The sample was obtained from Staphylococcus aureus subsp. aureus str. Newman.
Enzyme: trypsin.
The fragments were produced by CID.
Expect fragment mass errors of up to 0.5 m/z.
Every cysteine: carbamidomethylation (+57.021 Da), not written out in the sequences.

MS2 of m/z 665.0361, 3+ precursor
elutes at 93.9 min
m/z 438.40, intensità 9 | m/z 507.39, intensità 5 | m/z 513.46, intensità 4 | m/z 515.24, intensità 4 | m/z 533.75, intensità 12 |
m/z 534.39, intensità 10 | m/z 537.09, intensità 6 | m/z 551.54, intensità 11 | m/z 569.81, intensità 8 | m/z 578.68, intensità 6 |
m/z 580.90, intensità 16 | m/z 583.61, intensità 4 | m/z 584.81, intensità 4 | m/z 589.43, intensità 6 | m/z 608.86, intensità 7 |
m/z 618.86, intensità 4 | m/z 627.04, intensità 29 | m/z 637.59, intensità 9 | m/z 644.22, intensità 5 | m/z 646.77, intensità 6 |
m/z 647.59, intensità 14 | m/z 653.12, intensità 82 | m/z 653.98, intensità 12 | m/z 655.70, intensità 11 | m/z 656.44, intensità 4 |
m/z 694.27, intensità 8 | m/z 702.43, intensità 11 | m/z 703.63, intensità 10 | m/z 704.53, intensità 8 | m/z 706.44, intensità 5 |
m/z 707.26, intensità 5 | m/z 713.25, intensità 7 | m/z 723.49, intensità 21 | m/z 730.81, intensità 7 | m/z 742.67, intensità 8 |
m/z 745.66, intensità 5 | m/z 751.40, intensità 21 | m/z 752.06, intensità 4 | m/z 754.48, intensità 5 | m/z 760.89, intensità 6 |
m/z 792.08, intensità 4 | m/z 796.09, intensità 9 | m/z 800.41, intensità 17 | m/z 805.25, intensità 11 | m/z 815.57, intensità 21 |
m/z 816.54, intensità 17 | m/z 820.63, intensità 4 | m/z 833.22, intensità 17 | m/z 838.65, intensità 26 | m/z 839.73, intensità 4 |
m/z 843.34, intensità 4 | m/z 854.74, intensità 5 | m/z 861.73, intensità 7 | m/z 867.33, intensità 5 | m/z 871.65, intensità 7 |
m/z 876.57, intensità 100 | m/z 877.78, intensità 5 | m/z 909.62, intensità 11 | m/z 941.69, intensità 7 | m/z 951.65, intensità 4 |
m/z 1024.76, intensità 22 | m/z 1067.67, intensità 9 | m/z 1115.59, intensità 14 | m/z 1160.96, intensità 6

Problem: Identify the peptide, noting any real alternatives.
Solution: QLSYNNIK(+8.01)DADATLALVK(+8.01) (0.99)

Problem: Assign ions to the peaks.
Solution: 438.40 [y(4)] | 551.54 [y(5)] | 723.49 [y(7)] | 838.65 [y(8)] | 909.62 [y(9)] | 1024.76 [y(10)] | 1160.96 [y(11)] | 580.90 [y(11)++] | 637.59 [y(12)++] | 751.40 [y(14)++] | 833.22 [y(15)++] | 876.57 [y(16)++] | 820.63 [y(8)-H2O] | 742.67 [y(14)-H2O++] | 589.43 [b(5)-NH3] | 702.43 [b(6)-H2O] | 815.57 [b(7)-H2O] | 951.65 [b(8)-H2O] | 627.04 [b(11)-H2O++] | 839.73 [y(8) isotope]

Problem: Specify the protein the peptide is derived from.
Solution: Bifunctional purine biosynthesis protein PurH (purH, A6QFT1), residues 227 to 244.

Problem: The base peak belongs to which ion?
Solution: It is y(16)++ at m/z 876.57: the last 16 residues (SYNNIKDADATLALVK), charge 2+.

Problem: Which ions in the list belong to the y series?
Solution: y4, y5, y7, y8, y9, y10, y11, y12, y14, y15 and y16.

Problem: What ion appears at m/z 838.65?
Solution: m/z 838.65 is assigned as y(8), that is, the last 8 residues (DATLALVK), charge 1+.